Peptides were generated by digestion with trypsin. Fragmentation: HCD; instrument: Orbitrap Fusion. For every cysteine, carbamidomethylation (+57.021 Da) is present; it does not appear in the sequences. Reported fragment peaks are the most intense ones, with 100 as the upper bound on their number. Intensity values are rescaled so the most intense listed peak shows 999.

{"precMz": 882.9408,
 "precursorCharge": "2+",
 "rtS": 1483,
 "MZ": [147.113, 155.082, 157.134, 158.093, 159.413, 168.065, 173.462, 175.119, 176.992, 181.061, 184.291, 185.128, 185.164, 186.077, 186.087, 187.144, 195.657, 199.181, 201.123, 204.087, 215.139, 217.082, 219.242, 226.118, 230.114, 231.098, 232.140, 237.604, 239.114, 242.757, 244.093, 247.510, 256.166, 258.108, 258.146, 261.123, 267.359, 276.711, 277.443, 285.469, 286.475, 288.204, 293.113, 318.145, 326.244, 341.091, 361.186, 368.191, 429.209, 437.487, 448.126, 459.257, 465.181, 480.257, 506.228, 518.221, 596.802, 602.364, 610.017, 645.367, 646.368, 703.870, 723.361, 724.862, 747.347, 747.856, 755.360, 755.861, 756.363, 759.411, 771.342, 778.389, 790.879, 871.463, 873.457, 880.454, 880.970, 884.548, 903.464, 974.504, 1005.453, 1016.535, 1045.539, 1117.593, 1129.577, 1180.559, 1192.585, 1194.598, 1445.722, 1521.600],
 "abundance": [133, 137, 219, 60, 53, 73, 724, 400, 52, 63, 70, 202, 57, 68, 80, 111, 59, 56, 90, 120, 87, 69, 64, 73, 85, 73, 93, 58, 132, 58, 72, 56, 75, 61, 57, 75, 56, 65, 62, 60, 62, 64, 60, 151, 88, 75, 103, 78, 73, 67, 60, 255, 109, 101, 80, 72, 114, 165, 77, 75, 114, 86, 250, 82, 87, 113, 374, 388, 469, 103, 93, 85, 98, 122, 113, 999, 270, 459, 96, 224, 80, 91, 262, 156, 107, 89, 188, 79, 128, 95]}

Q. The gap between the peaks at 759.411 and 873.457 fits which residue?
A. For a gap of 114.046, the match is asparagine (N), with residue mass 114.043.

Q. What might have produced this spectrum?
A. AIAPGYM(ox)ATNNTQQLR
How sure: 99%
Not ruled out: -

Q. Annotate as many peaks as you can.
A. 175.119 is y1 +R | 288.204 is y2 +L | 645.367 is y5 +TQQ | 759.411 is y6 +N | 873.457 is y7 +N | 974.504 is y8 +T | 1045.539 is y9 +A | 1192.585 is y10 +M(ox) | 755.360 is y13++ +PGY | 790.879 is y14++ +A | 185.128 is b2 +AI | 256.166 is b3 +A | 158.093 is y1-NH3 | 1445.722 is y13-CH4SO | 723.361 is y13-CH4SO++ | 157.134 is a2 | 226.118 is int(APG) | 318.145 is int(PGY) | 465.181 is int(PGYM(ox)) | 755.861 is y13++ isotope | 756.363 is y13++ 2nd isotope